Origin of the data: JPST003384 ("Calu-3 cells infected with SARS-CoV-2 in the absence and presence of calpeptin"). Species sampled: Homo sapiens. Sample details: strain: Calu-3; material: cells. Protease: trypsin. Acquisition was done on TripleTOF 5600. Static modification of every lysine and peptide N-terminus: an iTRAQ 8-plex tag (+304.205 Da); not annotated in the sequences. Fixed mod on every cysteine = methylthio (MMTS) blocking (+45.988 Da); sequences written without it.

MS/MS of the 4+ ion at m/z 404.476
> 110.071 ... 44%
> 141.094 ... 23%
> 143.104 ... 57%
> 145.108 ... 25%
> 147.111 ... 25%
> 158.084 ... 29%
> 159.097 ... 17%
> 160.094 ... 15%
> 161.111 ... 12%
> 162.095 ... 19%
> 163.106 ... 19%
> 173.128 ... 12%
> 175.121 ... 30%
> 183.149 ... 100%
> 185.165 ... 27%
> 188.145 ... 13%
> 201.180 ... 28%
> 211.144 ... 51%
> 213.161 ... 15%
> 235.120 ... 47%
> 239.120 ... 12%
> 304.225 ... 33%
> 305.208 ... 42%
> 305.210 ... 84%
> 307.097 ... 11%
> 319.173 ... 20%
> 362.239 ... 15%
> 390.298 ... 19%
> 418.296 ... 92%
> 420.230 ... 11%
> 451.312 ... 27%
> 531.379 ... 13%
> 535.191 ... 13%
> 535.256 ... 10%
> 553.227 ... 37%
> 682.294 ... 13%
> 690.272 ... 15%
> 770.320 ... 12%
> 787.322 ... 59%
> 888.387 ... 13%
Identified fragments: 175.121: y1, 553.227: y4, 690.272: y5, 787.322: y6, 888.387: y7, 418.296: b1, 770.320: y6-NH3, 390.298: a1, 110.071: H immonium
Putative peptide: LPLVTPHTQCR
Est. probability: 98%
PTMs: only the fixed ones | Calculated monoisotopic mass: 1613.8689 Da | Share of listed intensity explained: 28% | Protein: 26S proteasome regulatory subunit 4 (PSMC1, P62191) | Position in protein: 49-59 | Species: Homo sapiens | Measured neutral mass: 1613.875 Da